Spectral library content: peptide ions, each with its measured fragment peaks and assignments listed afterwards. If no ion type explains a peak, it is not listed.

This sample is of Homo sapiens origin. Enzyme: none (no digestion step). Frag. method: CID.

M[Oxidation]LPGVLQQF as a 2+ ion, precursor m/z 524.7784
166.086 / 14 y1
233.132 / 7 a2
242.149 / 4 internal LQ
257.124 / 2 internal QQ
261.126 / 9 b2
276.134 / 19 y2-18
277.118 / 10 y2-17
294.144 / 34 y2
370.207 / 7 internal LQQ
404.192 / 9 y3-18
405.176 / 20 y3-17
415.200 / 5 b4
422.203 / 60 y3
450.270 / 40 b5-64
518.260 / 4 y4-17
535.287 / 84 y4
563.355 / 1 b6-64
627.353 / 100 b6
634.356 / 2 y5
755.411 / 58 b7
788.428 / 14 y7
883.474 / 30 b8
Probability: 99%

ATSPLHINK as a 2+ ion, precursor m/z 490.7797
145.097 / 2 a2
147.113 / 2 y1
173.092 / 4 b2
242.113 / 22 b3-18
261.155 / 8 y2
361.221 / 23 y6^2
374.240 / 3 y3
395.731 / 38 y7-18^2
404.736 / 100 y7^2
435.234 / 11 internal SPLH
455.261 / 13 y8^2
511.298 / 15 y4
589.308 / 4 b6-18
702.392 / 3 b7-18
720.400 / 7 b7
721.435 / 83 y6
808.466 / 32 y7
816.428 / 3 b8-18
834.444 / 5 b8
Probability: 99%